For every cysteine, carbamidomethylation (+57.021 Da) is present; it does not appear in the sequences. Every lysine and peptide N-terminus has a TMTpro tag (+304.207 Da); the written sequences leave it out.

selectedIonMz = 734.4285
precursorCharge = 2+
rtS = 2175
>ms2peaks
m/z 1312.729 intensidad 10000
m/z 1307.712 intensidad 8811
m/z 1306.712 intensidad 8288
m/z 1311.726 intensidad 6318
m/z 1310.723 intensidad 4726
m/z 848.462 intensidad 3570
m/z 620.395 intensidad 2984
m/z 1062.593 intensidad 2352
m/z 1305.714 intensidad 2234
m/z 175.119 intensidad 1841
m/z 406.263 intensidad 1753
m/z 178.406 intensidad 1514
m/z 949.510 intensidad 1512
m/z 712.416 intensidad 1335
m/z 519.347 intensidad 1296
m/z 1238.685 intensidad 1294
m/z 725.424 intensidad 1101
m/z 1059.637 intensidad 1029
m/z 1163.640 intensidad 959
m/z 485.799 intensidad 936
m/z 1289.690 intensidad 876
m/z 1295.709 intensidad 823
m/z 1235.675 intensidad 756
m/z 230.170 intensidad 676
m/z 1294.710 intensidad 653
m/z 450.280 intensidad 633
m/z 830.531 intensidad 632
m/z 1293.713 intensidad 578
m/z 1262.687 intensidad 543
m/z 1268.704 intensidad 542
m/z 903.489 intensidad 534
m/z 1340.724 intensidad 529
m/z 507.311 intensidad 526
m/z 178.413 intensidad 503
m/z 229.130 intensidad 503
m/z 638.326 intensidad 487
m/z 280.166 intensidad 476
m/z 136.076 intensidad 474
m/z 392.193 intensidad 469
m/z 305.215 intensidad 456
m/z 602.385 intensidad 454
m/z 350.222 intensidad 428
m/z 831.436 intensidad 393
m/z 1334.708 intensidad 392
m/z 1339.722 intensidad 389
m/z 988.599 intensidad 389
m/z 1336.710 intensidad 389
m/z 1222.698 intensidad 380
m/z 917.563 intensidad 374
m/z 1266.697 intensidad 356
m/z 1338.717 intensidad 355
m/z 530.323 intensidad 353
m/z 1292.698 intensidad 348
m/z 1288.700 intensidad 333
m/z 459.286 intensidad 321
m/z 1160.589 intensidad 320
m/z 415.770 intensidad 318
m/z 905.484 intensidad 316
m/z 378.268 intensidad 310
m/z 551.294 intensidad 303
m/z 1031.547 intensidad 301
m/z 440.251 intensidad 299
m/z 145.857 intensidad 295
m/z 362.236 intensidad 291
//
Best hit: TLTPISAAYAR
Estimated probability: 99%
Other candidates: none close
Calculated monoisotopic mass: 1466.8418 Da; Matched intensity: 28%; Cleavages seen: 9 of 10; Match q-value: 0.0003; From protein: Bifunctional purine biosynthesis protein ATIC (ATIC, P31939); Position in protein: 295-305; Organism: Homo sapiens; Measured neutral mass: 1466.842 Da
Annotation: 175.119 = y1+, 551.294 = y5+, 638.326 = y6+, 848.462 = y8+, 949.510 = y9+, 1062.593 = y10+, 406.263 = b1+, 519.347 = b2+, 620.395 = b3+, 830.531 = b5+, 917.563 = b6+, 988.599 = b7+, 1059.637 = b8+, 1222.698 = b9+, 229.130 = y2-NH3+, 392.193 = y3-NH3+, 831.436 = y8-NH3+, 602.385 = b3-H2O+, 378.268 = a1+, 725.424 = parent-H2O++, 440.251 = int. PISAA, 136.076 = imm Y, 305.215 = intact tag

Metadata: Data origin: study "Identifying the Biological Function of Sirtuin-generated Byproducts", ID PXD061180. The sample was sourced from Homo sapiens. The sample: strain: HCT116; material: cell lysate; extract: soluble fraction after 48-58 °C heat gradient; multiplexed treatments: water control, O-acetyl-ADP-ribose, ADP-ribose, nicotinamide, NAD, AMP (1 mM each). The digestion used trypsin. MS/MS on Orbitrap Fusion Lumos, fragmentation by HCD.